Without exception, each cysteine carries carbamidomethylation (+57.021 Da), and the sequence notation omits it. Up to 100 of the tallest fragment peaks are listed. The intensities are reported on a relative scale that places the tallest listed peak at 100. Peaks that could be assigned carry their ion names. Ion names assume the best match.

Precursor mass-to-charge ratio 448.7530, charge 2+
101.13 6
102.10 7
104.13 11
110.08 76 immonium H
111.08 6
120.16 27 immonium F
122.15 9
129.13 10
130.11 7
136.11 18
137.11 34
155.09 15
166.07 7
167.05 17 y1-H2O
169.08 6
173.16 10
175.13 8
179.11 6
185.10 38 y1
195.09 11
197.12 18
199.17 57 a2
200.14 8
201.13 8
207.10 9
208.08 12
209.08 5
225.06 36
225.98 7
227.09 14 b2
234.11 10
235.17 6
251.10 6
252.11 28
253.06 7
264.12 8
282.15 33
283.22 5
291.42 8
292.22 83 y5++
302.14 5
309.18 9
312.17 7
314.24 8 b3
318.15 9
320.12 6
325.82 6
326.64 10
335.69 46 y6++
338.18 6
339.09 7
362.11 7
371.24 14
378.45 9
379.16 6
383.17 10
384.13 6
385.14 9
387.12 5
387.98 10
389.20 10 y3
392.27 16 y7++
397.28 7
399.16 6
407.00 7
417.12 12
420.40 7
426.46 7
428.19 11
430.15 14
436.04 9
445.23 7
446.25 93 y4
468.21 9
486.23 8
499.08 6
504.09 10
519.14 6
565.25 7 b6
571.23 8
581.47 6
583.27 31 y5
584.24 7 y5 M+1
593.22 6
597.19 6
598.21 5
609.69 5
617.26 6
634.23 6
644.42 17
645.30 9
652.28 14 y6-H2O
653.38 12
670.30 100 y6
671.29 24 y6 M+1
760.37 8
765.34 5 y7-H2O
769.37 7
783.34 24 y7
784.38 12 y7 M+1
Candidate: ILSHGGFR(+10.01), near certain
Elemental formula: C34[13C]6H63N9[15N]4O10; Precursor mass error: +1.2 ppm; Backbone bonds with an ion: 7 of 7; Protein match: Interleukin enhancer-binding factor 2 (ILF2, Q12905); Observed mass: 895.491 Da; Stretches of unproven order: none

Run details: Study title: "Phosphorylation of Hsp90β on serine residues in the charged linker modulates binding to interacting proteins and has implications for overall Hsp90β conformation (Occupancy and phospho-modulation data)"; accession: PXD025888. Derived from Homo sapiens. Analysis was carried out on Orbitrap Fusion. Low-resolution MS/MS; allow 0.5 m/z on fragment masses.